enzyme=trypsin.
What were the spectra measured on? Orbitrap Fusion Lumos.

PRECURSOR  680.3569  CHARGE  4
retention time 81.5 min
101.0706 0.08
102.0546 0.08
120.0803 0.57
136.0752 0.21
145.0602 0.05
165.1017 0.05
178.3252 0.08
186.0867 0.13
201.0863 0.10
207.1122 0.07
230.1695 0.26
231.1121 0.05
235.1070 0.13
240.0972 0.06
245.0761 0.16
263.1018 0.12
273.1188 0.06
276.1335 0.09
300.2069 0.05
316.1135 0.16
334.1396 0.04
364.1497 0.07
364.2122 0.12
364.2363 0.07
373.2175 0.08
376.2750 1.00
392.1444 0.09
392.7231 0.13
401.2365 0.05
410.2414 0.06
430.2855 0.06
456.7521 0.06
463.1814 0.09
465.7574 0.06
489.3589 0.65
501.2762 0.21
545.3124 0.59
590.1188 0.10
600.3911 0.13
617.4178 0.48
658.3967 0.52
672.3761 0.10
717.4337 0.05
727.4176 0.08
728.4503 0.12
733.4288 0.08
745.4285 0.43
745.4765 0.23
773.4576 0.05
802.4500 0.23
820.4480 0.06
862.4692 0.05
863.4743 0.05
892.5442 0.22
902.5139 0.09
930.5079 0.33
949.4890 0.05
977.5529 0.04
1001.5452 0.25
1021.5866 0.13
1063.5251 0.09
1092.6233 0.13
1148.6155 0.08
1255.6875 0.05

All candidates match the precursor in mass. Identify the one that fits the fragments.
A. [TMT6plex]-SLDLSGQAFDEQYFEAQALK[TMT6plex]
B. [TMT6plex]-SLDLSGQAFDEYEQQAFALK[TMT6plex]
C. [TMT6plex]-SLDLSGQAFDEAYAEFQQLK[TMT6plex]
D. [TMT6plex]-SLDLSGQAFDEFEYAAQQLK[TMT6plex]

(C)

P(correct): 0.99
Annotated peaks: y1 +K[TMT6plex] 376.2750, y2 +L 489.3589, y3 +Q 617.4178, y4 +Q 745.4765, y5 +F 892.5442, y6 +E 1021.5866, y7 +A 1092.6233, y8 +Y 1255.6875, b2 +[TMT6plex]-SL 430.2855, b3 +D 545.3124, b4 +L 658.3967, b5 +S 745.4285, b6 +G 802.4500, b7 +Q 930.5079, b8 +A 1001.5452, b9 +F 1148.6155, y3-NH3 600.3911, y4-NH3 728.4503, b5-H2O 727.4176, a5 717.4337, a7 902.5139, internal SG 145.0602, internal GQ 186.0867, internal EA 201.0863, internal AY-CO 207.1122, internal AY 235.1070, internal DE 245.0761, internal FD 263.1018, internal SGQ 273.1188, internal FQ 276.1335, internal DEA 316.1135, internal AFD 334.1396, internal EAY 364.1497, internal FDE 392.1444, internal AFDE 463.1814, Imm-Q 101.0706, Imm-E 102.0546, Imm-F 120.0803, Imm-Y 136.0752, cleaved tag 230.1695